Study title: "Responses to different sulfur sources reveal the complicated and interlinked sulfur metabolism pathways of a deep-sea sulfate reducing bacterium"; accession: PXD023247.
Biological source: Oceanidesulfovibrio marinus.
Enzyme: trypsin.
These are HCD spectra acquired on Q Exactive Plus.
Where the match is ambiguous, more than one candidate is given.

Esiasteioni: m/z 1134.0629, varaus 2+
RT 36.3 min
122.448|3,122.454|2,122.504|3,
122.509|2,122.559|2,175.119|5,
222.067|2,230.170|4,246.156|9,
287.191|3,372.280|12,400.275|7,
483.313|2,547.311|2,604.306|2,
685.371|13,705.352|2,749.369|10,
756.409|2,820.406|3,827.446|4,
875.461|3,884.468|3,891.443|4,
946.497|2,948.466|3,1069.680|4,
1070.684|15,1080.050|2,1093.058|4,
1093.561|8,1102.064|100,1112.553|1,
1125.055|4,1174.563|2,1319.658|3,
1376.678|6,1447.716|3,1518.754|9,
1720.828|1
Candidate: [+229.1629]-GIM[+15.9949]SDAAGPEFAGLTTQEAR
Conf.: confident, 99%
Elemental formula: C93[13C]4H156N25[15N]O34S | Calculated monoisotopic mass: 2266.1103 Da | Backbone bonds with an ion: 14 of 19 | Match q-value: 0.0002 | Species: Oceanidesulfovibrio marinus | Residues whose order the peaks leave open: S4-D5, P9-E10, G13-L14, T16-E18
What each peak is: [(175.119, "y1"), (230.170, "whole tag"), (246.156, "y2"), (287.191, "b1"), (372.280, "a2"), (400.275, "b2"), (483.313, "b3-CH4SO"), (547.311, "b3"), (604.306, "y5"), (685.371, "b5-CH4SO"), (705.352, "y6"), (749.369, "b5"), (756.409, "b6-CH4SO"), (820.406, "b6"), (827.446, "b7-CH4SO"), (875.461, "y8"), (884.468, "b8-CH4SO"), (891.443, "b7"), (946.497, "y9"), (948.466, "b8"), (1093.561, "y10"), (1102.064, "p-CH4SO(2+)"), (1125.055, "p-H2O(2+)"), (1174.563, "b10"), (1319.658, "y12"), (1376.678, "y13"), (1447.716, "y14"), (1518.754, "y15")]